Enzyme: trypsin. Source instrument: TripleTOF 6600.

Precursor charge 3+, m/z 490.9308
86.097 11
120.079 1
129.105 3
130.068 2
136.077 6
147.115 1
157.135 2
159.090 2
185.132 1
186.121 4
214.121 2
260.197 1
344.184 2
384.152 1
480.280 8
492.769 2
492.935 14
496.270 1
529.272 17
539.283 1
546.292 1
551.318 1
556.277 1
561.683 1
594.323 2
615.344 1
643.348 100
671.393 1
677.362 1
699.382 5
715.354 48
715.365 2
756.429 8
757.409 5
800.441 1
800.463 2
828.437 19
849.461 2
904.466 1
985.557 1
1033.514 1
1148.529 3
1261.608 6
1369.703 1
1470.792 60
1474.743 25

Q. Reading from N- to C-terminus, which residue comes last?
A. K, that is, lysine.

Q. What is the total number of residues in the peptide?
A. A total of 12 residues.

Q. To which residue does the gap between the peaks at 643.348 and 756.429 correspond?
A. The spacing comes out at 113.081. That corresponds to leucine or isoleucine (L/I), residue mass 113.084.

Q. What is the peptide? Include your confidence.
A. VRGTDWLYGYLK [99%]

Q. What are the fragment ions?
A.
  147.12 y1+
  260.20 y2+
  480.28 y4+
  643.35 y5+
  756.43 y6+
  529.27 b5+
  715.35 b6+
  828.44 b7+
  677.36 y11-H2O++
  120.08 b2-NH3++
  800.44 a7+
  86.10 imm(L/I)
  136.08 imm(Y)
  159.09 imm(W)